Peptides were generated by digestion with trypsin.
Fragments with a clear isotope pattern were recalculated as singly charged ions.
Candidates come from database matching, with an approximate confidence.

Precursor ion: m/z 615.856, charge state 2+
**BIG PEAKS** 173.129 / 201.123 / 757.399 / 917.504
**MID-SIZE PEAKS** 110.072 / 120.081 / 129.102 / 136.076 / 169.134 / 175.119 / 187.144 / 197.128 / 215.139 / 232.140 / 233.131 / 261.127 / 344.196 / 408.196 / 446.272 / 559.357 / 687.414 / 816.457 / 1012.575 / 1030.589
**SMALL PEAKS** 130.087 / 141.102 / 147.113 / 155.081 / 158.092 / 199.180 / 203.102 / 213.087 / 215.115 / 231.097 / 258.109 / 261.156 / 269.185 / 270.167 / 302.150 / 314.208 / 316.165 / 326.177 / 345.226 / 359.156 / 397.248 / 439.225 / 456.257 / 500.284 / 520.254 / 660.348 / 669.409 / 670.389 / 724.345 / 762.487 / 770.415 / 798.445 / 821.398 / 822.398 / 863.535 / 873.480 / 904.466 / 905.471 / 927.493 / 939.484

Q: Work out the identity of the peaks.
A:
173.129	a2
917.504	y8
201.123	b2
816.457	y7
687.414	y6
1030.589	y9
446.272	y4
175.119	y1
559.357	y5
197.128	internal LT-18
215.139	internal LT
232.140	y2
187.144	internal LT-28
1012.575	y9-18
670.389	y6-17
314.208	b3
345.226	y3
359.156	internal TEQ
231.097	internal TE
798.445	y7-18
158.092	y1-17
213.087	internal TE-18
203.102	internal TE-28
669.409	y6-18
215.115	y2-17
258.109	internal EQ
397.248	b4-18

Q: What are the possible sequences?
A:
1) SLLTEQITLGR	99%

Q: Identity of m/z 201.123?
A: m/z 201.123, ion b2, the first 2 residues (SL), charge 1+.

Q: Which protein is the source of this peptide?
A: Tyrosine-protein kinase-like otk isoform X1 (LOC118276926, A0A9R0DYR7, Spodoptera frugiperda), residues 363 to 373 (not unique: other genes encoding it, 1).

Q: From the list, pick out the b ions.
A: b2 and b3.

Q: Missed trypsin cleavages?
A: Missed cleavages: none.